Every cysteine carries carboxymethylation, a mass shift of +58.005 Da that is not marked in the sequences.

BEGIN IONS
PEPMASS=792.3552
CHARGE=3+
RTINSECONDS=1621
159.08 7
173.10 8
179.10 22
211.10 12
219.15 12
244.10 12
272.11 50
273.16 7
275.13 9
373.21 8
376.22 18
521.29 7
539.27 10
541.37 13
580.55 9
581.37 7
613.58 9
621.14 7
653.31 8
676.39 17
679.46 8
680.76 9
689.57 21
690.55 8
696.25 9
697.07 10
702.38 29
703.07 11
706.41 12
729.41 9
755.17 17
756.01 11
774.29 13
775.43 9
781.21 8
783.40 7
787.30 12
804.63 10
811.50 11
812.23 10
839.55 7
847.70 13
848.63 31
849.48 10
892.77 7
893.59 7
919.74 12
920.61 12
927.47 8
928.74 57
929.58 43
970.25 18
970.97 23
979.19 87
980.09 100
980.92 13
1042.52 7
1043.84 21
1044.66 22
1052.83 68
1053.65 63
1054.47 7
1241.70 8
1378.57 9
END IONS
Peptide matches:
1. GDVFTCSVMHEALHNHYTQK - 0.99
Calculated monoisotopic mass: 2374.0471 Da; Precursor mass error: -1.4 ppm; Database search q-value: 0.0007; Observed mass: 2374.044 Da; Order not fixed by the main ion series: G1-D2, C6-S7, E11-L13, H14-N15, Q19-K20
Assigned peaks: 173.10 b2; 244.10 a3; 272.11 b3; 275.13 y2; 376.22 y3; 521.29 y4-H2O; 539.27 y4; 621.14 y10²⁺; 676.39 y5; 689.57 y11²⁺; 702.38 y17³⁺; 755.17 y12²⁺; 804.63 y13²⁺; 927.47 y7; 928.74 y15²⁺; 979.19 y16²⁺; 1052.83 y17²⁺

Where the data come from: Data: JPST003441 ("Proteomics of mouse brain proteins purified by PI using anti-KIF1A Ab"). The analysed material came from Mus musculus. The study aims to identify proteins that interact with the motor protein KIF1A in mouse brain. Brain proteins were immunoprecipitated with an anti-KIF1A antibody on Protein G and the eluate analysed by LC-MS/MS; only one run is deposited and there is no control pull-down. Conditions of this sample: material: brain; treatment: pull-down with anti-KIF1A antibody. Enzymatic digestion was performed using trypsin. Which instrument and fragmentation? Orbitrap Fusion Lumos and HCD. Fragment tolerance: 0.5 m/z.